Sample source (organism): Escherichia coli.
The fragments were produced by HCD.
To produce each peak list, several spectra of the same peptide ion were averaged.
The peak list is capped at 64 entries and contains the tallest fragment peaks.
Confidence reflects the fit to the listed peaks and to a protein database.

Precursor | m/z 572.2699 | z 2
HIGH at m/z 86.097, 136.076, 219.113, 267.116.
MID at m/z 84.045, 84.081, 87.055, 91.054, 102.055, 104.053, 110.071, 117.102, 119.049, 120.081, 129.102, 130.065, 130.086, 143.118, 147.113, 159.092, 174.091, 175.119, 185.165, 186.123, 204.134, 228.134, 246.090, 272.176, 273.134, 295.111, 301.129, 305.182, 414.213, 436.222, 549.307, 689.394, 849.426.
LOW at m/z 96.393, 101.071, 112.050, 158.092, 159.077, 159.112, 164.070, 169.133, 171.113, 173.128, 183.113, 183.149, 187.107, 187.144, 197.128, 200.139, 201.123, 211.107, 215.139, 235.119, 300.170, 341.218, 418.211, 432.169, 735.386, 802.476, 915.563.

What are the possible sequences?
  YMNWLMTGK: 0.99

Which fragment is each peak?
- 84.081: imm. K-NH3
- 86.097: imm. L/I
- 87.055: imm. N
- 104.053: imm. M
- 129.102: y1-H2O
- 130.086: y1-NH3
- 136.076: imm. Y
- 147.113: y1
- 159.077: internal-TG
- 159.092: imm. W
- 186.123: y2-H2O
- 187.107: y2-NH3
- 204.134: y2
- 246.090: internal-MN
- 267.116: a2
- 272.176: internal-WL-CO
- 273.134: internal-NW-CO
- 295.111: b2
- 300.170: internal-WL
- 301.129: internal-NW
- 305.182: y3
- 414.213: internal-NWL
- 418.211: y4-H2O
- 432.169: internal-MNW
- 436.222: y4
- 549.307: y5
- 735.386: y6
- 849.426: y7

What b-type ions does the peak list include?
b2.